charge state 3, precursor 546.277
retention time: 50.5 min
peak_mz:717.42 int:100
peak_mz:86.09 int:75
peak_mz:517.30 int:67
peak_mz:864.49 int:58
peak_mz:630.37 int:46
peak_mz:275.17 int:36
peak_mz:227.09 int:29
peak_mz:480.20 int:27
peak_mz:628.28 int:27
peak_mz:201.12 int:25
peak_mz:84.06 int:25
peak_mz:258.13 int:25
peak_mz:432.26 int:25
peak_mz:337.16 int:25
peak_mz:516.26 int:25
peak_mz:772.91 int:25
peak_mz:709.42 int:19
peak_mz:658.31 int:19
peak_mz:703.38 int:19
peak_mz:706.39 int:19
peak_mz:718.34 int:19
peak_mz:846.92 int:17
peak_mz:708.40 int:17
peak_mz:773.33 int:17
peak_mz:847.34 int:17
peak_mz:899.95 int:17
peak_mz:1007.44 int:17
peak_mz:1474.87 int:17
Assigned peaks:
275.17 y2 +QK
517.30 y4 +IE
630.37 y5 +L
717.42 y6 +S
864.49 y7 +F
773.33 b7
1007.44 b9 +FS
86.09 Imm-L/I
Leading candidate: GEIETNEFSLIEQK, probable
Mods: none; Chemical formula: C71H113N17O27; Cleavages seen: 5 of 13; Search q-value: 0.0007

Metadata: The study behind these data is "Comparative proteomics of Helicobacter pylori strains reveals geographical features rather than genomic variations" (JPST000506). The sample: organism: Helicobacter pylori. Proteins were subjected to digestion with trypsin.